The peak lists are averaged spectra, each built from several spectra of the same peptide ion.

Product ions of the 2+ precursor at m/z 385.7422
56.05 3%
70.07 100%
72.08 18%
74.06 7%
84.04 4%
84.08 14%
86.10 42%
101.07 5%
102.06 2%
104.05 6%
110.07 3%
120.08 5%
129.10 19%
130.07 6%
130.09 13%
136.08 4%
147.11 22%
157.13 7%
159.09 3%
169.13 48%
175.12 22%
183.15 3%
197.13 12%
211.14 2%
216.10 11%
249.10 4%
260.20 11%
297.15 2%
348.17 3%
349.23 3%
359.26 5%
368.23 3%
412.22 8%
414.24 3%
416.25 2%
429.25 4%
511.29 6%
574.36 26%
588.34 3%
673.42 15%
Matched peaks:
147.11	y1 +K
260.20	y2 +L
359.26	y3 +V
574.36	y5 +SQ
673.42	y6 +V
197.13	b2 +PV
412.22	b4 +SQ
511.29	b5 +V
129.10	y1-18
130.09	y1-17
169.13	a2
216.10	internal-SQ
414.24	internal-VSQV
70.07	P immonium
72.08	V immonium
84.04	Q-17 immonium
84.08	K-17 immonium
86.10	L/I immonium
101.07	Q immonium
Interpretation: PVSQVLK
How sure: 0.99
Also possible: none found
Theoretical neutral mass: 769.4698 Da; Matched intensity: 80%; Residues whose order the peaks leave open: S3-Q4

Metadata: Biological source: Escherichia coli. Acquired with HCD fragmentation.